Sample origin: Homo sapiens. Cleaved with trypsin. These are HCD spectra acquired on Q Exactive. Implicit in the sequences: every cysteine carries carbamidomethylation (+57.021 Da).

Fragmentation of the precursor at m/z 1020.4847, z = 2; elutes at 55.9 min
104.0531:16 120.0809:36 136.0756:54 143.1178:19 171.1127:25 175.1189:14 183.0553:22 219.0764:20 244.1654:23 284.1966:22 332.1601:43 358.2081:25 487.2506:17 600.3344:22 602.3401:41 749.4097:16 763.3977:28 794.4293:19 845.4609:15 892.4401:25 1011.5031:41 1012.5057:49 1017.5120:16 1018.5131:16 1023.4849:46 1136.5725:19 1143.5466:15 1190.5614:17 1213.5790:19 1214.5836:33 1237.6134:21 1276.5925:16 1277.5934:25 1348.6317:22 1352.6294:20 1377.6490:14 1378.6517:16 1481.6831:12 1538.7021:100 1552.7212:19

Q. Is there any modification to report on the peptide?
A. Yes, it carries dioxidation on W4.

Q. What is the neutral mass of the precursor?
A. 2038.955 Da, where the mass equals 2 times (m/z − 1.00728).

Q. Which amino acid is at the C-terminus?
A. K, lysine.

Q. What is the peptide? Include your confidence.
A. GIIW(diox)GEDTLMEYLENPK (90%)

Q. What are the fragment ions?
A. immonium M = 104.0531 | immonium Y = 136.0756 | a2 = 143.1178 | b2 = 171.1127 | y2 = 244.1654 | b3 = 284.1966 | IW(diox) internal = 332.1601 | y3 = 358.2081 | y4 = 487.2506 | y5 = 600.3344 | y6 = 763.3977 | y7 = 892.4401 | y8 = 1023.4849 | y9 = 1136.5725 | y10 = 1237.6134 | y11 = 1352.6294 | y12 = 1481.6831 | y13 = 1538.7021

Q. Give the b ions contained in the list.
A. b2 and b3.

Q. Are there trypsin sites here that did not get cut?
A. None were missed.

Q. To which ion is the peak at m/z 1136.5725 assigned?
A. m/z 1136.5725 = y9; the last 9 residues (LMEYLENPK), charge 1+.

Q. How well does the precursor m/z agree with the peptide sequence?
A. Error in ppm: -0.4 (calculated m/z 1020.4852).